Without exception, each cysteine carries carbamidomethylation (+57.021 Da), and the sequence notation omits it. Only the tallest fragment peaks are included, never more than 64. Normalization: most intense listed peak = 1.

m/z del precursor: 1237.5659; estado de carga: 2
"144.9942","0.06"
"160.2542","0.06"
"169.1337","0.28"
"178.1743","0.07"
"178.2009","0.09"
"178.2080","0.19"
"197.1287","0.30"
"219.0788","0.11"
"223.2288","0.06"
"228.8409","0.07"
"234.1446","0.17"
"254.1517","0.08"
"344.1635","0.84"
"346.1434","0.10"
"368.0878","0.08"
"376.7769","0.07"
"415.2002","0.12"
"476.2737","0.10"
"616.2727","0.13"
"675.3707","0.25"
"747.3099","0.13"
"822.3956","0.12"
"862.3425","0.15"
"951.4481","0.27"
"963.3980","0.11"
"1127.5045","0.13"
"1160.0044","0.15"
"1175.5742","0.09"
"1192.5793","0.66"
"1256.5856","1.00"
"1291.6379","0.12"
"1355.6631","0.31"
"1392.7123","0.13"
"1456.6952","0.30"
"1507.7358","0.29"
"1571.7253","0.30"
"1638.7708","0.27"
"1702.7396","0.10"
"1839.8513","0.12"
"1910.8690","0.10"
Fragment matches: 234.1446 [y2] | 254.1517 [b3] | 344.1635 [internal PVM(ox)] | 415.2002 [internal PVM(ox)A] | 476.2737 [y4] | 616.2727 [internal PVM(ox)ASN] | 675.3707 [y6] | 822.3956 [y7] | 951.4481 [y8] | 1192.5793 [y11-64] | 1256.5856 [y11] | 1355.6631 [y12] | 1392.7123 [y13-64] | 1456.6952 [y13] | 1507.7358 [y14-64] | 1571.7253 [y14] | 1638.7708 [y15-64] | 1702.7396 [y15] | 1839.8513 [y17-64]
ID: GVPVM(ox)ASNMDTVGTFEM(ox)AQELSK
Conf.: uncertain
Also possible: GVPVMASNM(ox)DTVGTFEM(ox)AQELSK (uncertain)
The doubt is over which residue is modified.
Protein: GMP reductase (LOC113494314, A0A7E5VJD3)
Organism: Trichoplusia ni
Observed mass: 2473.117 Da

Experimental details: The study's record names Spodoptera frugiperda and Trichoplusia ni. Conditions of this sample: strain: High Five; material: cells; extract: tryptic peptides, high pH reversed-phase prefractionated; method: MaxQuant Andromeda peak list, HCD FTMS. Proteolytic enzyme: trypsin. Multiply charged fragments may be listed at their singly charged m/z, since the data were charge-deconvoluted.